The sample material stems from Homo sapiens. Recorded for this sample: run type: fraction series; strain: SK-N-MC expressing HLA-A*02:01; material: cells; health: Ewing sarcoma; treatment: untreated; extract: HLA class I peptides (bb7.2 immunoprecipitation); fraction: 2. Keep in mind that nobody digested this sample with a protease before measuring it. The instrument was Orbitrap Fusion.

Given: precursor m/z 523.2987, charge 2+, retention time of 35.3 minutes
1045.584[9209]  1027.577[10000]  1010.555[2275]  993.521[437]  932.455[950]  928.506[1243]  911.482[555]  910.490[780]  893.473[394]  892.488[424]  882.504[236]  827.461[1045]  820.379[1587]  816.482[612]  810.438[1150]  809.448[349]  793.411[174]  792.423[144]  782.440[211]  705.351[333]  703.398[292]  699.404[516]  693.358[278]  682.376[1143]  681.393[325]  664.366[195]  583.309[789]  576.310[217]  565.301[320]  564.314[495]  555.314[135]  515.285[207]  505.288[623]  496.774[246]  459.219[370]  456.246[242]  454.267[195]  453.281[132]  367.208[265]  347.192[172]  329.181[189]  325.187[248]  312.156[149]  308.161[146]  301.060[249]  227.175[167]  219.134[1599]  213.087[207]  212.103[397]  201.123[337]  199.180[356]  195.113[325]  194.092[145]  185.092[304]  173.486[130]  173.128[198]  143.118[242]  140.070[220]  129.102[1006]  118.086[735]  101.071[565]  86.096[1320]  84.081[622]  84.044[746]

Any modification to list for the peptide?
The answer is no.

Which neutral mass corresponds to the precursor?
Multiplying (m/z − 1.00728) by 2 gives a neutral mass of 1044.583 Da.

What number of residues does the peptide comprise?
Number of residues: 9.

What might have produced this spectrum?
QTLKEVQTV
Match probability: 99%

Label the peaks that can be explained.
{"Imm-E-H2O": 84.044, "Imm-K-NH3": 84.081, "Imm-L/I": 86.096, "a1": 101.071, "y1": 118.086, "y2-H2O": 201.123, "b2-H2O": 212.103, "b2-NH3": 213.087, "y2": 219.134, "b3-H2O": 325.187, "y3-H2O": 329.181, "y3": 347.192, "b4-H2O": 453.281, "b4-NH3": 454.267, "b8-NH3 2+": 456.246, "b5-NH3": 583.309, "b6-H2O": 681.393, "b6-NH3": 682.376, "b6": 699.404, "y6": 703.398, "b7-H2O": 809.448, "b7-NH3": 810.438, "y7": 816.482, "b7": 827.461, "b8-H2O": 910.490, "b8-NH3": 911.482, "b8": 928.506, "precursor": 1045.584}

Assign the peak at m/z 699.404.
Peak m/z 699.404 -> b6: the first 6 residues (QTLKEV), charge 1+.

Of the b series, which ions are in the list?
b6, b7 and b8.

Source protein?
Ribosome quality control complex subunit NEMF (NEMF, O60524), residues 507 to 515.

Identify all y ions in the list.
y1, y2, y3, y6 and y7.